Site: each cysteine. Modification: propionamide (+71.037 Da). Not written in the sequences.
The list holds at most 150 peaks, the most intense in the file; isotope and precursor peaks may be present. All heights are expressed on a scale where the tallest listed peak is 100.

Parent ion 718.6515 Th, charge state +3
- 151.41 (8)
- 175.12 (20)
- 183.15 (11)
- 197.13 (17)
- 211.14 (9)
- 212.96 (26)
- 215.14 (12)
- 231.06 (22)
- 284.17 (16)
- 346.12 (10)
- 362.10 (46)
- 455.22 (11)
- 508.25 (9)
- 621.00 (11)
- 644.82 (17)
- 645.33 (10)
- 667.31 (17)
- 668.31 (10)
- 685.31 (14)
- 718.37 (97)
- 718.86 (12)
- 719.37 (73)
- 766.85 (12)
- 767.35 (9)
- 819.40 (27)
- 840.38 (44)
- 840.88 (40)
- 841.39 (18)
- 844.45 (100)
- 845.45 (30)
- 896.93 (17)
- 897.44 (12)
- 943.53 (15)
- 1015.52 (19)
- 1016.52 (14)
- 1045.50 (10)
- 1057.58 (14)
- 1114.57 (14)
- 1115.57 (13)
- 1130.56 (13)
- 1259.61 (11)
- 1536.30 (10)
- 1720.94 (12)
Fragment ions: 175.12: y1, 197.13: int(VP), 231.06: b2, 362.10: b3, 644.82: y11^2, 766.85: y13^2, 767.35: y13^2 13C, 840.38: y14^2, 840.88: y14^2 13C, 841.39: y14^2 13C2, 844.45: y7, 845.45: y7 13C, 896.93: y15^2, 943.53: y8, 1057.58: y9, 1114.57: y10, 1115.57: y10 13C
First choice: DDMIFEDCGNVPSELKDR (secure, 99%)
Precursor error: -3.6 ppm
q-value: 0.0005
From protein: Sodium/potassium-transporting ATPase subunit beta (ATP1B1, G3MWR4)
Organism: Bos taurus

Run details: The sample was sourced from Bos taurus. Recorded for this sample: strain: German Holstein; material: kidney cortex and medulla; medium: total mixed ration, 15% crude protein. The digest was prepared with trypsin. Data acquired on Q Exactive HF.